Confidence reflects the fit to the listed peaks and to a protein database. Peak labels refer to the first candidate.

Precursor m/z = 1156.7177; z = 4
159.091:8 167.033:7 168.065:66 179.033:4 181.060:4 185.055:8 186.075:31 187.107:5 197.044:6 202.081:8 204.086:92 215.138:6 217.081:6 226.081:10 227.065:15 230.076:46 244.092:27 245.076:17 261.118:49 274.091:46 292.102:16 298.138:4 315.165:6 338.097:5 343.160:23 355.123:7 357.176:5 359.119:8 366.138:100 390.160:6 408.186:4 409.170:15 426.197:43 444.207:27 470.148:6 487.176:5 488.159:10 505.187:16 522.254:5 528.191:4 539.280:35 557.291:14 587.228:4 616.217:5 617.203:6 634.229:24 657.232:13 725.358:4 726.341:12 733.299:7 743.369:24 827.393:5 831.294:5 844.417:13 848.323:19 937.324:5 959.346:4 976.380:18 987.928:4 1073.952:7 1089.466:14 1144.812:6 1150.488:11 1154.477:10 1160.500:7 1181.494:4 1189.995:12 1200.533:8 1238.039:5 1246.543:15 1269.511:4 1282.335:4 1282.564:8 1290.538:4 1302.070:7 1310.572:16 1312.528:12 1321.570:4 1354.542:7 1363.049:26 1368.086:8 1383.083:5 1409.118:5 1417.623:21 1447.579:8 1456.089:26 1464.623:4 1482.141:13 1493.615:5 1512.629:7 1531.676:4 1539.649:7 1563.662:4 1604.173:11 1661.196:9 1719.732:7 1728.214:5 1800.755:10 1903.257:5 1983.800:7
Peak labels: no ion series assigned
Shortlist: no peptide assigned
Observed mass: 4622.842 Da

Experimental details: Proteins were digested with trypsin. The spectra were recorded with HCD fragmentation.